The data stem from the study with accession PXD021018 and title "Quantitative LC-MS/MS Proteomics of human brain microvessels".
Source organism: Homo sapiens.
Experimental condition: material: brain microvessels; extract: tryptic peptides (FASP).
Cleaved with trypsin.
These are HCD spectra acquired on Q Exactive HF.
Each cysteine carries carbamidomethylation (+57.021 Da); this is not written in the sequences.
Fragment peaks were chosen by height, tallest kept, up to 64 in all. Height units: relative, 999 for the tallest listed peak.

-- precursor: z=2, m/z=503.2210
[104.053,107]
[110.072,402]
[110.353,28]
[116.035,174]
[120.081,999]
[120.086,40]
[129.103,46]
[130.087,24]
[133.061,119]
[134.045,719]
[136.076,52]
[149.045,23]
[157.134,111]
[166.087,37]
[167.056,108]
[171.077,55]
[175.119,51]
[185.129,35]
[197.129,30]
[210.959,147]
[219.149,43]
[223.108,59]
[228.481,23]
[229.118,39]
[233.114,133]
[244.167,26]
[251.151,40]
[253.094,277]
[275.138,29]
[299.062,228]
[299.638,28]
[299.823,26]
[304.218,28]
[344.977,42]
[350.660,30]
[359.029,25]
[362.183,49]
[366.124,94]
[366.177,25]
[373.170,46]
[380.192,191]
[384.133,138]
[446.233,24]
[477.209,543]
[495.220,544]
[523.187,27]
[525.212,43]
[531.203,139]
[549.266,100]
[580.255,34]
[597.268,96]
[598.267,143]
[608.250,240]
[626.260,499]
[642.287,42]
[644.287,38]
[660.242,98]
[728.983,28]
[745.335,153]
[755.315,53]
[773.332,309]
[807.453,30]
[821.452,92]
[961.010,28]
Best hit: ELHDMFVD
P(correct): 0.95
Modified residues: none
Calculated mass: 1004.4273 Da
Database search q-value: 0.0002
Protein: Syntaxin-1B (STX1B, P61266)
Protein positions: 210-217
Taxon: Homo sapiens
Cleavage: one end was not made by the enzyme
Stretches of unproven order: E1-H3
Fragment annotation:
M immonium	104.053
H immonium	110.072
y1-H2O	116.035
F immonium	120.081
y1	134.045
y2	233.114
internal LH	251.151
internal HD	253.094
b3-H2O	362.183
internal LHD	366.177
b3	380.192
internal HDM	384.133
b4-H2O	477.209
b4	495.220
internal HDMF	531.203
a5	598.267
b5-H2O	608.250
b5	626.260
a6	745.335
b6-H2O	755.315
b6	773.332